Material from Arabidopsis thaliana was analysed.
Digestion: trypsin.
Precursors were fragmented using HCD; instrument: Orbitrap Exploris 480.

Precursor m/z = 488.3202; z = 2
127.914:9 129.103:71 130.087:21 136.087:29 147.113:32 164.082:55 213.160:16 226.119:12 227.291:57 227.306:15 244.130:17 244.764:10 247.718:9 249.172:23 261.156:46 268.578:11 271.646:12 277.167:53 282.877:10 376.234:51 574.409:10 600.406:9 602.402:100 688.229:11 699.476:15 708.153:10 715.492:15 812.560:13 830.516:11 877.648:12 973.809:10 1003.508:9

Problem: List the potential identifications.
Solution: [+26.0157]-HLVLLLNK (90%)

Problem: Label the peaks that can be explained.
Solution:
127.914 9 n/a
129.103 71 y1-18
130.087 21 y1-17
136.087 29 a1
147.113 32 y1
164.082 55 b1
213.160 16 int. LV
226.119 12 n/a
227.291 57 n/a
227.306 15 n/a
244.130 17 y2-17
244.764 10 n/a
247.718 9 n/a
249.172 23 a2
261.156 46 y2
268.578 11 n/a
271.646 12 n/a
277.167 53 b2
282.877 10 n/a
376.234 51 b3
574.409 10 a5
600.406 9 y5
602.402 100 b5
688.229 11 n/a
699.476 15 y6
708.153 10 n/a
715.492 15 b6
812.560 13 y7
830.516 11 n/a
877.648 12 n/a
973.809 10 n/a
1003.508 9 n/a

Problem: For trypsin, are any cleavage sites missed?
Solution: There are none.

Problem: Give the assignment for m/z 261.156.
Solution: m/z 261.156 is due to y2, that is, the last 2 residues (NK), charge 1+.

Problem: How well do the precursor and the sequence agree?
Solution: By calculation the m/z is 488.3211, which means an error of -1.9 ppm.